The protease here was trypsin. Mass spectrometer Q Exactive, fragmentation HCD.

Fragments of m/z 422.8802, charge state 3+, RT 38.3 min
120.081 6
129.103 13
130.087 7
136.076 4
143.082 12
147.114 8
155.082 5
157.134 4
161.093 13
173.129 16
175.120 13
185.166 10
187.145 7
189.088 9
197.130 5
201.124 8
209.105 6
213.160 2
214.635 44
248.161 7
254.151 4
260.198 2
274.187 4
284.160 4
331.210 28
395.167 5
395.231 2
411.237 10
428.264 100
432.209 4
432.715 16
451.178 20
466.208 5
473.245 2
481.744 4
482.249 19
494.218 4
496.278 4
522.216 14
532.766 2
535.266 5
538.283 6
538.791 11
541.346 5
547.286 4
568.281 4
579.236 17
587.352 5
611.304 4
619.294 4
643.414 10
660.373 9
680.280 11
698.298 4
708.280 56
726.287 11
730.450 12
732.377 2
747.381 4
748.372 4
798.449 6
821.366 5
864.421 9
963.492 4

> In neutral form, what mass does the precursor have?
(m/z − 1.00728) × 3 = 1265.619 Da.

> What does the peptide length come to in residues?
Peptide length = 12 residues.

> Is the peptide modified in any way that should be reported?
No, none.

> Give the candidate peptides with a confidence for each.
EMAHAGELPGVR, 99%

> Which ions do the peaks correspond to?
y4: 428.264
b7-H2O: 708.280
y4²⁺: 214.635
y3: 331.210
b4-H2O: 451.178
b6-H2O: 579.236
b5-H2O: 522.216
y1: 175.120
b7: 726.287
y4-NH3: 411.237
AH internal: 209.105
y8: 798.449
y5: 541.346
PG internal: 155.082
HAGE internal: 395.167
b8-H2O: 821.366
y2: 274.187
a7: 698.298
PGV internal: 254.151

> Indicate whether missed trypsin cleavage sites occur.
Missed cleavages: none.